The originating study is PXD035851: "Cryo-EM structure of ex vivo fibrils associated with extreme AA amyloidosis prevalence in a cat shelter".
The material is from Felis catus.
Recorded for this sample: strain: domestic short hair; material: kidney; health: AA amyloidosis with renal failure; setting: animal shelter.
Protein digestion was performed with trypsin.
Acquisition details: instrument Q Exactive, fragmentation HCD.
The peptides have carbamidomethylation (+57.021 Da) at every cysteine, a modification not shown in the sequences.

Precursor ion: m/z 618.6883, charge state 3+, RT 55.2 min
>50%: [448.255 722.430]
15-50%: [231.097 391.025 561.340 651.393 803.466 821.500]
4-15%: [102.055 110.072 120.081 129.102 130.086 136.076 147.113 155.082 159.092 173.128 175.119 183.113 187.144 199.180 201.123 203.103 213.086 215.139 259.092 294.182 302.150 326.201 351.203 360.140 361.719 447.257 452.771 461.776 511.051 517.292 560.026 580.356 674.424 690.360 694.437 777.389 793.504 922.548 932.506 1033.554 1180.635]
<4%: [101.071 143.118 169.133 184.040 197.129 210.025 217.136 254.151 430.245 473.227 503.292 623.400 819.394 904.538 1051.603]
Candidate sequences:
1) RPVIGGAAVTEEIIPGFK (almost certain, 99%)
Modified residues: none | Monoisotopic mass: 1853.0411 Da | Explained intensity: 80% | Cleavages seen: 12 of 17 | Taxon: Felis catus | Precursor neutral mass: 1853.043 Da | Order not shown by the fragments: R1-G6
Peak annotations: 102.055 (imm E); 120.081 (imm F); 129.102 (y1-H2O); 130.086 (y1-NH3); 147.113 (y1); 155.082 (internal PG); 169.133 (internal PV-CO); 173.128 (internal VT-CO); 183.113 (internal VT-H2O); 197.129 (internal PV); 201.123 (internal VT); 203.103 (internal TE-CO); 213.086 (internal TE-H2O); 231.097 (internal TE); 259.092 (internal EE); 294.182 (y2); 302.150 (internal PGF); 326.201 (b7++); 351.203 (y3); 360.140 (internal TEE); 361.719 (b8++); 430.245 (y4-H2O); 448.255 (y4); 452.771 (b10-H2O++); 461.776 (b10++); 473.227 (internal TEEI); 517.292 (b11-H2O++); 561.340 (y5); 580.356 (b6); 623.400 (a7); 651.393 (b7); 674.424 (y6); 694.437 (a8); 722.430 (b8); 793.504 (a9); 803.466 (y7); 821.500 (b9); 904.538 (b10-H2O); 922.548 (b10); 932.506 (y8); 1033.554 (y9); 1180.635 (b12)